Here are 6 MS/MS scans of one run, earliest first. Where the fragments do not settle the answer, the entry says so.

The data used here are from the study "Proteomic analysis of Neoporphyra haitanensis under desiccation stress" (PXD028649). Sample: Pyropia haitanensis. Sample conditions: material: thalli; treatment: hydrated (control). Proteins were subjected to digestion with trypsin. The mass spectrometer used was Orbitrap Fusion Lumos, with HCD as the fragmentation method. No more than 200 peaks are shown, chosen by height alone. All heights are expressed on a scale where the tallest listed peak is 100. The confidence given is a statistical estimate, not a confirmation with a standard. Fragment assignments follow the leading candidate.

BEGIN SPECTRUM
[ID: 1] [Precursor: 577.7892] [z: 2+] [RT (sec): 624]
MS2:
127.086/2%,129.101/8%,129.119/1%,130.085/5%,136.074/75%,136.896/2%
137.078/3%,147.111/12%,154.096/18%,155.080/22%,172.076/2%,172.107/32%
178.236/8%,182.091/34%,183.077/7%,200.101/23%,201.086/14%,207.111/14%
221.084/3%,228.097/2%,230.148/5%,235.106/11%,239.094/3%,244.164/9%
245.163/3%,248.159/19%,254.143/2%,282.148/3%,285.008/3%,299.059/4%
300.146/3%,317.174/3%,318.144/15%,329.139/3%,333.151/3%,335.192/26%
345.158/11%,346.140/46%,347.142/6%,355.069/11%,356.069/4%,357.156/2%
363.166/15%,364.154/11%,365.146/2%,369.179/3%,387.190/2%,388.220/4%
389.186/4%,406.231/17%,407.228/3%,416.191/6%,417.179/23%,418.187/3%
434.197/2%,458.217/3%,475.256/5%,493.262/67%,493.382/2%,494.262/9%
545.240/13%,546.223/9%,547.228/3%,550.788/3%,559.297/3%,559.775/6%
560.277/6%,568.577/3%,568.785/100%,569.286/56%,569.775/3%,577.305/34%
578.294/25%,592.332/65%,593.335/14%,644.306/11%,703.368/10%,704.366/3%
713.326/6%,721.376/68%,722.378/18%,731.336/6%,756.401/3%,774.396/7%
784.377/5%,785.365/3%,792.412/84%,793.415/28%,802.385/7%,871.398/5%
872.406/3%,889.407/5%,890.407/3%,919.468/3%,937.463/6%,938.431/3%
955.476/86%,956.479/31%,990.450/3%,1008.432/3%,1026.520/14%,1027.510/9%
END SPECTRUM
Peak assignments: 129.101 y1-H2O; 130.085 y1-NH3; 136.074 Imm-Y; 137.078 Imm-Y iso1; 147.111 y1; 172.107 a2; 182.091 b2-H2O; 183.077 b2-NH3; 200.101 b2; 201.086 internal AE; 207.111 internal AY-CO; 230.148 y2-H2O; 235.106 internal AY; 248.159 y2; 335.192 y3; 345.158 b3-H2O; 346.140 b3-NH3; 347.142 b3-NH3 iso1; 363.166 b3; 364.154 internal YAE; 387.190 internal AEVS; 388.220 y4-H2O; 406.231 y4; 416.191 b4-H2O; 417.179 b4-NH3; 434.197 b4; 475.256 y5-H2O; 493.262 y5; 494.262 y5 iso1; 545.240 b5-H2O; 546.223 b5-NH3; 547.228 b5-NH3 iso1; 568.785 precursor-H2O++; 569.286 precursor-H2O++ iso1; 592.332 y6; 593.335 y6 iso1; 644.306 b6-H2O; 703.368 y7-H2O; 704.366 y7-H2O iso1; 721.376 y7; 722.378 y7 iso1; 731.336 b7-H2O; 774.396 y8-H2O; 792.412 y8; 793.415 y8 iso1; 802.385 b8-H2O; 889.407 b9-H2O; 890.407 b9-H2O iso1; 937.463 y9-H2O; 938.431 y9-NH3; 955.476 y9; 956.479 y9 iso1; 990.450 b10-H2O; 1026.520 y10
Possible sequences:
  QAYAEVSASTK, near certain, 99%
Elemental formula: C49H79N13O19
Monoisotopic mass: 1153.5615 Da
Mass error: +2.0 ppm
Cleavages seen: 10 of 10

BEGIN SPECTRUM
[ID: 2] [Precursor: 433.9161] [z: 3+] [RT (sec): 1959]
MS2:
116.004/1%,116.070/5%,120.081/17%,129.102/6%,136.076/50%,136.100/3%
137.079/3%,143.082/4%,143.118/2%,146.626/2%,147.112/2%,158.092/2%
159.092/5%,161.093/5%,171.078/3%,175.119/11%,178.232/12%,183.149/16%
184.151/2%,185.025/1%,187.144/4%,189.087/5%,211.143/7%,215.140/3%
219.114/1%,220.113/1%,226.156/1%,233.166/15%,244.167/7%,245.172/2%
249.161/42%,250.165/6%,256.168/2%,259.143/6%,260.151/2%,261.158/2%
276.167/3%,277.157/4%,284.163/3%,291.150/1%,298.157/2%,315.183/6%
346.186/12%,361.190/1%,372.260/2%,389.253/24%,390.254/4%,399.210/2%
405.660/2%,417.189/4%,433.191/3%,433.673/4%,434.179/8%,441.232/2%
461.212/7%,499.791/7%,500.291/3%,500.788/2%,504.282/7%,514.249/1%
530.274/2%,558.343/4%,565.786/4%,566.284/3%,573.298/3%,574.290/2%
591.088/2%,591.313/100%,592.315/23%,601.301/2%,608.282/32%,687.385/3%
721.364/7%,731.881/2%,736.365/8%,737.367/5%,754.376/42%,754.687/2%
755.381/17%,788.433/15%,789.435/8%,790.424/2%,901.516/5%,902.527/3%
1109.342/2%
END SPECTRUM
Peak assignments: 129.102 y1-H2O; 147.112 y1; 159.092 Imm-W; 161.093 a2; 171.078 b2-H2O; 189.087 b2; 226.156 y2-H2O; 244.167 y2; 245.172 y2 iso1; 284.163 b3-H2O; 372.260 y3; 499.791 y8++; 500.291 y8++ iso1; 558.343 y4; 687.385 y5; 788.433 y6; 789.435 y6 iso1; 901.516 y7; 902.527 y7 iso1
Possible sequences:
  STLPITEWKPK, very likely, 90%
Elemental formula: C61H98N14O17
Monoisotopic mass: 1298.7234 Da
Mass error: +2.3 ppm
Cleavages seen: 9 of 10
Another precursor seems to contribute: FLFDGNR, 2+, precursor 434.72. Ions: 175.119 y1; 346.186 y3; 461.212 y4; 608.282 y5; 721.364 y6

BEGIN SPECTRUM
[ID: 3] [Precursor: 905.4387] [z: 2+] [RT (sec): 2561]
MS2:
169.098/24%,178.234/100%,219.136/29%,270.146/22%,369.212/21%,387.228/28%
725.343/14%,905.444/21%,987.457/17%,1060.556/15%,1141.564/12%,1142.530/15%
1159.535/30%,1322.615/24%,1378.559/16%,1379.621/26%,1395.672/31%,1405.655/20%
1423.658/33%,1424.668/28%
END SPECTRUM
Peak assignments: 169.098 internal PA; 219.136 y2; 270.146 internal TPA; 369.212 y4-H2O; 387.228 y4; 905.444 precursor++; 987.457 b9; 1142.530 b11-NH3; 1159.535 b11; 1322.615 b12; 1395.672 a13; 1405.655 b13-H2O; 1423.658 b13; 1424.668 b13 iso1
Possible sequences:
  RPAGDLDFDTAYTPATV, very likely, 90%
Elemental formula: C80H120N20O28
Monoisotopic mass: 1808.8581 Da
Mass error: +2.6 ppm
Cleavages seen: 5 of 16

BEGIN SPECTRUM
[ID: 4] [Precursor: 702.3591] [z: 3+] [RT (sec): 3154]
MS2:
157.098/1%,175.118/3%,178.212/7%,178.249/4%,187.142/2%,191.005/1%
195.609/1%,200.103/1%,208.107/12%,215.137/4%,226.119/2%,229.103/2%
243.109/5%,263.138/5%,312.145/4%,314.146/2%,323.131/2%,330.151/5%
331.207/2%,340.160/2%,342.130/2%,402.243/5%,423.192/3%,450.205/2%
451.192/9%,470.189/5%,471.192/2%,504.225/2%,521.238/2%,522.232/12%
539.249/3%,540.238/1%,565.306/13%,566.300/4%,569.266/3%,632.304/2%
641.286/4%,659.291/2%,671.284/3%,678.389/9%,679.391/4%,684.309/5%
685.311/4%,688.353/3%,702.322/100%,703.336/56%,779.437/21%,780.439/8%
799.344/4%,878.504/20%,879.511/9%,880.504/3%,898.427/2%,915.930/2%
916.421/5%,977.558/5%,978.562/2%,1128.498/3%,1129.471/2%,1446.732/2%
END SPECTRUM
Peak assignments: 175.118 y1; 215.137 a2; 331.207 y3; 342.130 internal PED; 402.243 y4; 470.189 internal PEDQ; 471.192 internal PEDQ iso1; 565.306 y5; 641.286 b6-H2O; 678.389 y6; 679.391 y6 iso1; 779.437 y7; 780.439 y7 iso1; 878.504 y8; 879.511 y8 iso1
Possible sequences:
  ELSPMTPEDQVVTLYAGVR, near certain, 99%
Elemental formula: C92H149N23O31S
Monoisotopic mass: 2104.0511 Da
Mass error: +2.1 ppm
Cleavages seen: 7 of 18

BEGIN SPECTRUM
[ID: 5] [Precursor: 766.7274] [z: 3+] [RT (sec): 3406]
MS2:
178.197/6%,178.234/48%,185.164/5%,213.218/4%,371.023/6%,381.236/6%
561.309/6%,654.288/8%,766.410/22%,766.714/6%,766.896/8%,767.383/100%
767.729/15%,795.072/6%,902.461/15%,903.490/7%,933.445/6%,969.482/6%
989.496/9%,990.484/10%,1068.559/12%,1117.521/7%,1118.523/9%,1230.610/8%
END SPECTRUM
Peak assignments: 561.309 y5; 969.482 b8; 1068.559 b9; 1117.521 y10; 1118.523 y10 iso1; 1230.610 y11
Possible sequences:
  KPTMPWDIVIQSPEDIAAMR, toss-up, 60%

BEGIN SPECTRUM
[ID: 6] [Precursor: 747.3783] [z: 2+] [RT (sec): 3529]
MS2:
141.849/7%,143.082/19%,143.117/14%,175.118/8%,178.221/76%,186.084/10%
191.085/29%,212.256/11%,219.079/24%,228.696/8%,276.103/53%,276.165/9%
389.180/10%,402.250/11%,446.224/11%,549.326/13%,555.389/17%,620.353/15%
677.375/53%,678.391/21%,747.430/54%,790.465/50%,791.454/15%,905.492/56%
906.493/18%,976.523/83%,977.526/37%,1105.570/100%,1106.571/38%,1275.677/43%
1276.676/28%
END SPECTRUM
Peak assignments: 175.118 y1; 191.085 a2; 219.079 b2; 276.103 b3; 389.180 b4; 402.250 y4; 549.326 y5; 620.353 y6; 677.375 y7; 790.465 y8; 905.492 y9; 906.493 y9 iso1; 976.523 y10; 977.526 y10 iso1; 1105.570 y11; 1106.571 y11 iso1; 1275.677 y13; 1276.676 y13 iso1
Possible sequences:
  SMGLEADLGAFGGIR, near certain, 99%
Elemental formula: C64H104N18O21S
Monoisotopic mass: 1492.7344 Da
Mass error: +5.1 ppm
Cleavages seen: 11 of 14